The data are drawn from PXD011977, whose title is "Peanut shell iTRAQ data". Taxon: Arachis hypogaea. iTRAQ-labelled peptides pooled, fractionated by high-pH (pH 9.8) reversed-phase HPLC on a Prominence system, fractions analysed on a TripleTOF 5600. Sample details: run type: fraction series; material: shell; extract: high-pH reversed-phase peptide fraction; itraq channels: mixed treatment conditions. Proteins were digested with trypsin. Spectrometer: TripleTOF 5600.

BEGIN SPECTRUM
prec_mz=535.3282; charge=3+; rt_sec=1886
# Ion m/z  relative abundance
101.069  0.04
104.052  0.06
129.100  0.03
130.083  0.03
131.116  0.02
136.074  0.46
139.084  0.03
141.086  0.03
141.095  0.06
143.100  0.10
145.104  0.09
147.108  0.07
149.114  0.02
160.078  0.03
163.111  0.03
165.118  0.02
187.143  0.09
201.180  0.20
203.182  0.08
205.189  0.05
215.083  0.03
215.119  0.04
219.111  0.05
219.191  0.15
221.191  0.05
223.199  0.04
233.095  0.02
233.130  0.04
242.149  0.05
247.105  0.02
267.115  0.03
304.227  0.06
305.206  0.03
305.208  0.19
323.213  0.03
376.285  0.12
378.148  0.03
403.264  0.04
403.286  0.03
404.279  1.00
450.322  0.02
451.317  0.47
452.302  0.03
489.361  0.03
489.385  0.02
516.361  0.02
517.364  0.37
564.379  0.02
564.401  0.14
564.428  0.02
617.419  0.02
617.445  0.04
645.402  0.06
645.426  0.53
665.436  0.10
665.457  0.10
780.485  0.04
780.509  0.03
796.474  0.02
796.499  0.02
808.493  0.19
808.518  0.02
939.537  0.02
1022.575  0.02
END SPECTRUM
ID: [+304.2054]-VIQYMTLK[+304.2054] [99%]
Precursor mass error: -0.1 ppm; Share of listed intensity explained: 61%; Bonds covered: 7 of 7; Observed mass: 1602.963 Da; Residues the ladder does not order: none
Marked peaks:
- b(1), 404.279
- b(3), 645.426
- y(1), 451.317
- Y immonium, 136.074
- b(2), 517.364
- b(4), 808.493
- y(2), 564.401
- a(1), 376.285
- y(3), 665.457
- M immonium, 104.052
- int(IQ), 242.149
- a(2), 489.361
- y(4), 796.499
- int(MT), 233.095
- a(3), 617.419
- b(6)-H2O, 1022.575
- b(5), 939.537